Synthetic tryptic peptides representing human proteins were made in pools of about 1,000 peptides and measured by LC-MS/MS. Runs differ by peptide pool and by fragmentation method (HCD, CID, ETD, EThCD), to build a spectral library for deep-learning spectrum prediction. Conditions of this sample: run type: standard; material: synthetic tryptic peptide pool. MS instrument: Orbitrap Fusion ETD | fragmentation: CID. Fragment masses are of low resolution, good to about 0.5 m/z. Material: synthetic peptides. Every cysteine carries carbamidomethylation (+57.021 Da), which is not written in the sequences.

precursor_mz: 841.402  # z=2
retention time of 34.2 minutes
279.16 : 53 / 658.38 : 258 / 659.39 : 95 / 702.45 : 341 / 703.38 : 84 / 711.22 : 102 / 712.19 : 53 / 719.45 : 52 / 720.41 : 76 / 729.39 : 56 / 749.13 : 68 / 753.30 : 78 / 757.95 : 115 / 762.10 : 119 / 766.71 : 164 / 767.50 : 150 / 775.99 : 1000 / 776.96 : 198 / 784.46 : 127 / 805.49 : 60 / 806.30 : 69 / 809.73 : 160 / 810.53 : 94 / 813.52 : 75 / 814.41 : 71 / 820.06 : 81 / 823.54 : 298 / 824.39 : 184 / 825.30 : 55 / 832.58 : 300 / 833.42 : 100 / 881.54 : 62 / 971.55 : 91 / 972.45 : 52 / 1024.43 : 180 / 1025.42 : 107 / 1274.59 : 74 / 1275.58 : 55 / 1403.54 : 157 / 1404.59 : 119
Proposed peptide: LESTARPSESSEEFL (0.99)
Mods: none | Elemental formula: C71H112N18O29 | Calculated monoisotopic mass: 1680.7843 Da | Neutral mass: 1680.789 Da | Peptide ends: one end was not made by the enzyme
Ions assigned: y2 = 279.16 | b6 = 658.38 | b6 iso1 = 659.39 | b13++ = 702.45 | y6 = 711.22 | y6 iso1 = 712.19 | y13++ = 720.41 | b14++ or y14-H2O++ = 775.99 | precursor-H2O++ = 832.58 | b9 = 971.55 | b9 iso1 = 972.45 | y9 = 1024.43 | y9 iso1 = 1025.42 | b12 = 1274.59 | b12 iso1 = 1275.58 | b13 = 1403.54 | b13 iso1 = 1404.59